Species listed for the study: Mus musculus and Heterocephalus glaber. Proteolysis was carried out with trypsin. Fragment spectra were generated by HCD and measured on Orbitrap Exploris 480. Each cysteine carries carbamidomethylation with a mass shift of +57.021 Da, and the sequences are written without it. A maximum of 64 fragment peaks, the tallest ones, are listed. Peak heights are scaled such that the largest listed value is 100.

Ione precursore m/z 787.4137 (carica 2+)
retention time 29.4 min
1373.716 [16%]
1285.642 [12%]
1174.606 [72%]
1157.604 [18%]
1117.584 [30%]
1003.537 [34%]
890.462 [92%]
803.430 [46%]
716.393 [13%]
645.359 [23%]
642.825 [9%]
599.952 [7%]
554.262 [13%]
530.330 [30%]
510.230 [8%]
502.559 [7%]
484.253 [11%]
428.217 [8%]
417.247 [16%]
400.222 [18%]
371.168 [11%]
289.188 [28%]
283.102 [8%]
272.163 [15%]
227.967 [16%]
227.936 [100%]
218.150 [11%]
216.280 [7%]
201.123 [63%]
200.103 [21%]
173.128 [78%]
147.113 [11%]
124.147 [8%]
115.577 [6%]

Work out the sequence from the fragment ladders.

A neutral mass of 1572.813 Da follows from the precursor at m/z 787.4137 with charge 2+.

y ions in order from the C-terminus, measured from water plus a proton (19.018):
y1 147.113: +128.095 = K
y2 218.150: +71.037 = A
y3 289.188: +71.038 = A
y4 417.247: +128.059 = Q
y5 530.330: +113.083 = L/I
y6 645.359: +115.029 = D
y7 716.393: +71.034 = A
y8 803.430: +87.037 = S
y9 890.462: +87.032 = S
y10 1003.537: +113.075 = L/I
y11 1117.584: +114.047 = N
y12 1174.606: +57.022 = G
y14 1373.716: +199.110 = a gap that could be A + Q
Difference between MH+ and the last y ion: 200.10 = a gap that could be L/I + S, or T + V

The b series goes from the N-terminus, and its starting value is a proton (1.007):
b2 201.123: +200.116 = a gap that could be L/I + S, or T + V
b3 272.163: +71.040 = A
b4 400.222: +128.059 = Q
b? 1285.642: +885.420 = an unread stretch
From the last b ion to the whole peptide (MH+, less water): 270.17 = an unread stretch

Result: (200.116 Da)AQGNLSSADLQAAK, incomplete where a mass is shown. L is written for L/I.

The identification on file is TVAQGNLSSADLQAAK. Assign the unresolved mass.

- TV: calculated 200.116, observed 200.116
Total: 1572.811 Da calculated, 1572.813 Da from the precursor.

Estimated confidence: 0.99
Ion assignments: 147.113 y1 +K, 218.150 y2 +A, 289.188 y3 +A, 417.247 y4 +Q, 530.330 y5 +L, 645.359 y6 +D, 716.393 y7 +A, 803.430 y8 +S, 890.462 y9 +S, 1003.537 y10 +L, 1117.584 y11 +N, 1174.606 y12 +G, 1373.716 y14 +AQ, 201.123 b2 +TV, 272.163 b3 +A, 400.222 b4 +Q, 1285.642 b13, 642.825 y13-18^2, 554.262 b6-17, 173.128 a2, 200.103 AQ internal, 371.168 AQGN internal, 428.217 ADLQ internal